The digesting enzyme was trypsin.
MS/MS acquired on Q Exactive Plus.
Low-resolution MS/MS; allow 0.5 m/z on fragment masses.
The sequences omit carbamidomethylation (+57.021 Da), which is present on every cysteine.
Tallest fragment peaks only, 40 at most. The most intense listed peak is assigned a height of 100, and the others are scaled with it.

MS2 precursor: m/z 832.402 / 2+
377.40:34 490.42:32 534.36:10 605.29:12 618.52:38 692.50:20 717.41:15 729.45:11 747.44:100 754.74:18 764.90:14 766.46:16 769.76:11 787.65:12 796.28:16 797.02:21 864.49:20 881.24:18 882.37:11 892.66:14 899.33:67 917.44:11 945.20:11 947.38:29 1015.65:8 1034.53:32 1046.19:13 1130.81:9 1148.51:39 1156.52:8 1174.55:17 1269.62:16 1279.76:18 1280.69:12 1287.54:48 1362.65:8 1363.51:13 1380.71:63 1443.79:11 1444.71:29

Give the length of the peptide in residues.
It contains 14 residues.

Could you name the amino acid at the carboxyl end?
Arginine, written R.

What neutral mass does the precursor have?
(m/z − 1.00728) × 2 = 1662.789 Da.

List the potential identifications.
(ac)-LQTMNSTVEQLSDR
Est. probability: 90%

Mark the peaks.
mz,ion
377.40,y3
490.42,y4
618.52,y5
717.41,b6
729.45,y6-H2O
747.44,y6
917.44,b8
947.38,y8
1034.53,y9
1148.51,y10
1156.52,b10-H2O
1174.55,b10
1269.62,b11-H2O
1279.76,y11
1280.69,y11 isotope
1287.54,b11
1362.65,y12-H2O
1380.71,y12

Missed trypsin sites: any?
No site was missed.

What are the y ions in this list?
y3, y4, y5, y6, y8, y9, y10, y11 and y12.

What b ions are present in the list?
b6, b8, b10 and b11.

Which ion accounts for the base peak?
That's y6 at m/z 747.44, in other words the last 6 residues (EQLSDR), charge 1+.